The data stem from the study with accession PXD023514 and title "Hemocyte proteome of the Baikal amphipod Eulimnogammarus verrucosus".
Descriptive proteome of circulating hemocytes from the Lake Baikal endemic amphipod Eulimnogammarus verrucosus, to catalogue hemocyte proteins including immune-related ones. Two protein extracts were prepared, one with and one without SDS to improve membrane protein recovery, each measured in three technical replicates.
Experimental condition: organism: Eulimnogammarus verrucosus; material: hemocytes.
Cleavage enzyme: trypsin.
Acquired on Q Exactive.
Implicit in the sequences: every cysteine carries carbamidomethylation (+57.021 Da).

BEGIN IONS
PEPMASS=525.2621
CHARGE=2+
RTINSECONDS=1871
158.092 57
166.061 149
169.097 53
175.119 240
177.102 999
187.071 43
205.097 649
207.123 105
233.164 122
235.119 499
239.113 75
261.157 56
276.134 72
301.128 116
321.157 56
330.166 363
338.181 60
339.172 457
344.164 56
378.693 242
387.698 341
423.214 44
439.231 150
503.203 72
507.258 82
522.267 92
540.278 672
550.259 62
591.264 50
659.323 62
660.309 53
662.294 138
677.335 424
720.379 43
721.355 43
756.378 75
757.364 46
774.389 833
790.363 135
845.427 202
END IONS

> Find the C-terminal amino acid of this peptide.
Arginine, i.e. R.

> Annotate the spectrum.
- y1, 175.119
- y2, 338.181
- y3, 439.231
- y4, 540.278
- y5, 677.335
- y5²⁺, 339.172
- y6, 774.389
- y6²⁺, 387.698
- y7, 845.427
- y7²⁺, 423.214
- b2, 205.097
- b3, 276.134
- y1-NH3, 158.092
- y2-NH3, 321.157
- y4-H2O, 522.267
- y5-H2O, 659.323
- y5-NH3, 660.309
- y5-H2O²⁺, 330.166
- y6-H2O, 756.378
- y6-NH3, 757.364
- y6-H2O²⁺, 378.693
- a2, 177.102
- internal AP, 169.097
- internal PH-CO, 207.123
- internal PH, 235.119
- internal HT, 239.113

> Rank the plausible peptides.
- GFAPHTTYR: 0.99

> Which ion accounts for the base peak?
Peak at m/z 177.102, assigned a2: the first 2 residues (GF), charge 1+, minus CO.

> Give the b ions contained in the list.
b2 and b3.

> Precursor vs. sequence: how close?
By calculation the m/z is 525.2618, which means an error of +0.6 ppm.